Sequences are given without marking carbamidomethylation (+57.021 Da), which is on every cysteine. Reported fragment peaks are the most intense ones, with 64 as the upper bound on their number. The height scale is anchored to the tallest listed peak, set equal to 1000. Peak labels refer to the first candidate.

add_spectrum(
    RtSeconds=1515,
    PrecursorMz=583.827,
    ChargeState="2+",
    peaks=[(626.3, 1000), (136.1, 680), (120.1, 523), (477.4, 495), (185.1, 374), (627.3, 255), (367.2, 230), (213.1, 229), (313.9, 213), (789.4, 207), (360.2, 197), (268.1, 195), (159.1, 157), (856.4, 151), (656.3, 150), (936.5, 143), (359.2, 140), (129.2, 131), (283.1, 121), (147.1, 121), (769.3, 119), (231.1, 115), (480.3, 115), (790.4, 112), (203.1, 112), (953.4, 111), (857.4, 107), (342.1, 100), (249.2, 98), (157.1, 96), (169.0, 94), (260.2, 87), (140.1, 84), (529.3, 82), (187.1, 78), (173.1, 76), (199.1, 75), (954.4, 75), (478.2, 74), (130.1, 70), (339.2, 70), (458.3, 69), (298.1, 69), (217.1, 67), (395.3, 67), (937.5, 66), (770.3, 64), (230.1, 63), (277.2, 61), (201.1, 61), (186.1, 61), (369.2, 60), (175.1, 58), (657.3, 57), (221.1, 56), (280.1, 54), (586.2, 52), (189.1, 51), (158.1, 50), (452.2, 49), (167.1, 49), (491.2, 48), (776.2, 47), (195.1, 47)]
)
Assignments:
- imm. F, 120.1
- imm. Y, 136.1
- y1, 147.1
- a2, 203.1
- b2-H2O, 213.1
- b2, 231.1
- y2, 260.2
- y6²⁺, 313.9
- y3-NH3, 342.1
- y3, 359.2
- b3-H2O, 360.2
- y7²⁺, 395.3
- y4, 458.3
- y5, 529.3
- y6, 626.3
- y6+i, 627.3
- y7, 789.4
- y8, 936.5
- y8+i, 937.5
Candidate: ETFYPAVVLK
Match probability: 99%
Calculated monoisotopic mass: 1165.6383 Da; Explained intensity: 49%; Cleavages seen: 8 of 9; Protein match: ATP-dependent RNA helicase Ddx1 (Ddx1, Q9VNV3); Protein positions: 224-233; Organism: Drosophila melanogaster; Measured neutral mass: 1165.639 Da; Order not fixed by the main ion series: E1-T2

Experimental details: Organisms in this study: Drosophila melanogaster and Homo sapiens. Sample details: strain: S2. Enzyme used for proteolysis: trypsin. Instrument used: Orbitrap Fusion. MS2 resolution: low (0.5 m/z tolerance).